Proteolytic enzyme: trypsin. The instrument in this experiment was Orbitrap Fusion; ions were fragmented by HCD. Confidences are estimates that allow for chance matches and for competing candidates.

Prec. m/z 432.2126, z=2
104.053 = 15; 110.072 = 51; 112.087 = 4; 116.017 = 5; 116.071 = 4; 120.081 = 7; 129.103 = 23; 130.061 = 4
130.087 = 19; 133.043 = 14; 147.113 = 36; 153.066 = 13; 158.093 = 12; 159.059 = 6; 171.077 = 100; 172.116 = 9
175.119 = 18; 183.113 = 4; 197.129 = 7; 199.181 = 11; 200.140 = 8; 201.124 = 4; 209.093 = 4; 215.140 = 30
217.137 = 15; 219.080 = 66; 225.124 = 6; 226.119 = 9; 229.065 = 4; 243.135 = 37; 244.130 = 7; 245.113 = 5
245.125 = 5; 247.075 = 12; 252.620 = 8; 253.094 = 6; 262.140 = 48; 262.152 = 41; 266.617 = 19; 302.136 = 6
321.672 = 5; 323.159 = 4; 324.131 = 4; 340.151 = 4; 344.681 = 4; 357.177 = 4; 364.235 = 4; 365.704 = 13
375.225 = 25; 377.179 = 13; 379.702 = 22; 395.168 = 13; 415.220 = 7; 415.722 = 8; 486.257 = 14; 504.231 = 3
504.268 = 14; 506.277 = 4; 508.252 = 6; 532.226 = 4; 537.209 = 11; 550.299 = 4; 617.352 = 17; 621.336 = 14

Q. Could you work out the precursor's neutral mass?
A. 862.411 Da, obtained as 2 × (m/z − 1.00728).

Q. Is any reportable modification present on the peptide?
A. None.

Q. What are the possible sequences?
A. DMLEIDK (0.99)

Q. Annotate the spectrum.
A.
- immonium M, 104.053
- y1-H2O, 129.103
- y1-NH3, 130.087
- y1, 147.113
- a2, 219.080
- b2-H2O, 229.065
- y2-H2O, 244.130
- y2-NH3, 245.113
- b2, 247.075
- y2, 262.140
- y3, 375.225
- y4-H2O, 486.257
- y4, 504.268
- y5, 617.352
Further peaks fit a co-eluting peptide: ILHDAAHAIGAIC[Carbamidomethyl]DSR, 4+, precursor 430.72. Ions: y1 175.119, y2 262.152, b3 364.235, y3 377.179, y4 537.209, b5 550.299, b6 621.336